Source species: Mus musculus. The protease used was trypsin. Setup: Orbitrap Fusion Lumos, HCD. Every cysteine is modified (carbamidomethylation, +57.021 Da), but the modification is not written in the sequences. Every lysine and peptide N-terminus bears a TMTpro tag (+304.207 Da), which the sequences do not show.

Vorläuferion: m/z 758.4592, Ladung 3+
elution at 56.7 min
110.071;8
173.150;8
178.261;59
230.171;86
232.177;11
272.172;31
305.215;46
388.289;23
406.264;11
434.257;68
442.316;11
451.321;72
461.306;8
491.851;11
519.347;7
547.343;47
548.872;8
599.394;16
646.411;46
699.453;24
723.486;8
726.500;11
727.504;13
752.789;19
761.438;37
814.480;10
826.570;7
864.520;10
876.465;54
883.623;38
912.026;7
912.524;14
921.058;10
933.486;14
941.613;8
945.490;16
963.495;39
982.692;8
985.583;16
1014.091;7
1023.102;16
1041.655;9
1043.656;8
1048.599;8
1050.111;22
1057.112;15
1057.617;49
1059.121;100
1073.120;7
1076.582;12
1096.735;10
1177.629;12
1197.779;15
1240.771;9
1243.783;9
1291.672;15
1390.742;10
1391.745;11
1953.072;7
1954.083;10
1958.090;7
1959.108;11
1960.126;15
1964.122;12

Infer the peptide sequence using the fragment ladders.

Neutral mass 2272.356 Da (precursor m/z 758.4592, 3+).

y ladder, read from the C-terminal end, beginning with water plus a proton (19.018):
y1 451.321: +432.303 = K(+304.21)
y2 883.623: +432.302 = K(+304.21)
y3 982.692: +99.069 = V
y4 1096.735: +114.043 = N
y5 1197.779: +101.044 = T
Last y ion to MH+: 1075.58 = unidentified residues

Take a proton (1.007) as the start and read the b series from the N-terminus:
b1 434.257: +433.250 = E with the terminal +304.21
b2 547.343: +113.086 = L/I
b3 646.411: +99.068 = V
b4 761.438: +115.027 = D
b5 876.465: +115.027 = D
b6 963.495: +87.030 = S
b7 1076.582: +113.087 = L/I
b8 1177.629: +101.047 = T
b9 1291.672: +114.043 = N
b10 1390.742: +99.070 = V
Taking water and the last b ion from MH+ leaves 864.61 = perhaps K(+304.21) + K(+304.21)

For the matched peptide, ELVDDSITNVKK, the calculated mass is 2272.346 Da. Note that the steps do not separate L from I.

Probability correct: 99%
Peak assignments:
mz,ion
451.32,y(1)+ +K
883.62,y(2)+ +K
442.32,y(2)++
982.69,y(3)+ +V
491.85,y(3)++
1096.74,y(4)+ +N
548.87,y(4)++
1197.78,y(5)+ +T
599.39,y(5)++
699.45,y(7)++ +SI
814.48,y(9)++ +DD
434.26,b(1)+ +E
547.34,b(2)+ +L
646.41,b(3)+ +V
761.44,b(4)+ +D
876.47,b(5)+ +D
963.50,b(6)+ +S
1076.58,b(7)+ +I
1177.63,b(8)+ +T
1291.67,b(9)+ +N
1390.74,b(10)+ +V
912.03,b(11)++ +K
945.49,b(6)-H2O+
406.26,a(1)+
519.35,a(2)+
752.79,p-NH3+++
305.22,cleaved tag
912.52,b(11)++ 13C
1391.75,b(10)+ 13C